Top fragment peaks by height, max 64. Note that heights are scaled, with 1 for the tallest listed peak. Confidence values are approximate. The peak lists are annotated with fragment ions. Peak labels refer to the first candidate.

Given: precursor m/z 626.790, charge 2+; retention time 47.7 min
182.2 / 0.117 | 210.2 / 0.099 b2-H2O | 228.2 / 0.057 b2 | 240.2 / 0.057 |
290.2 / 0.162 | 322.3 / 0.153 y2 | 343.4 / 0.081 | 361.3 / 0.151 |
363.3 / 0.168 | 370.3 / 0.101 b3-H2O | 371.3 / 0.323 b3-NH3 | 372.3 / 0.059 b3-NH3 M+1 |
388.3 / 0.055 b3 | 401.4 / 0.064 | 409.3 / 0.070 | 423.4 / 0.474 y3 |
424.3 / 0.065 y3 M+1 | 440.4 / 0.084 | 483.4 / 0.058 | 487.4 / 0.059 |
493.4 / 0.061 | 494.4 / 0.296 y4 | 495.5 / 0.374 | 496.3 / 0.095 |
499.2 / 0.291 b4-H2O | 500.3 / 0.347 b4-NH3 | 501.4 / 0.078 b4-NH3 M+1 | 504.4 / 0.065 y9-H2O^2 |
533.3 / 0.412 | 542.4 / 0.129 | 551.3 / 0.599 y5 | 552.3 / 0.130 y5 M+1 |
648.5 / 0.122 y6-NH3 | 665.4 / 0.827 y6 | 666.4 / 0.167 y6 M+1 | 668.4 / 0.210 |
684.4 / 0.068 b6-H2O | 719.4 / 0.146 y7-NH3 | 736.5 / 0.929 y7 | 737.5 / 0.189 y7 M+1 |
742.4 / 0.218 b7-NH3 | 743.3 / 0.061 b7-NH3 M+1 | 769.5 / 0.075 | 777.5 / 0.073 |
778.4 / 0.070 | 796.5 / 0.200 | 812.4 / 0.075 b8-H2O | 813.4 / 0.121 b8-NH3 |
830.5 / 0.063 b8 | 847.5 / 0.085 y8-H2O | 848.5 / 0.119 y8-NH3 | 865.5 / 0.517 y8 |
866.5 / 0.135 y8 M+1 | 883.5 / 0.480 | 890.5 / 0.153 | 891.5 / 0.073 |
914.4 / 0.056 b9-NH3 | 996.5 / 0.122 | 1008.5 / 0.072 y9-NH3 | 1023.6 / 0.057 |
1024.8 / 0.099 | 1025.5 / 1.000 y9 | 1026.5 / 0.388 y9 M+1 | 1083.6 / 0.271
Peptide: QVC[+57.0215]EANGATFR - 99%
Modifications: carbamidomethylation on C3 | Theoretical neutral mass: 1251.5666 Da | Cleavages seen: 8 of 10 | Residues whose order the peaks leave open: Q1-V2, F10-R11

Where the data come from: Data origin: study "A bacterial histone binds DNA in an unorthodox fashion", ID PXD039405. Experimental condition: organism: Bdellovibrio bacteriovorus; material: cells; extract: sucrose gradient top fraction (soluble cytosolic proteins); method: LTQ Orbitrap Velos, CID, 120 min stepped gradient. Proteins were proteolysed with trypsin. Fragmentation mode: CID. Fragment masses are of low resolution, good to about 0.5 m/z.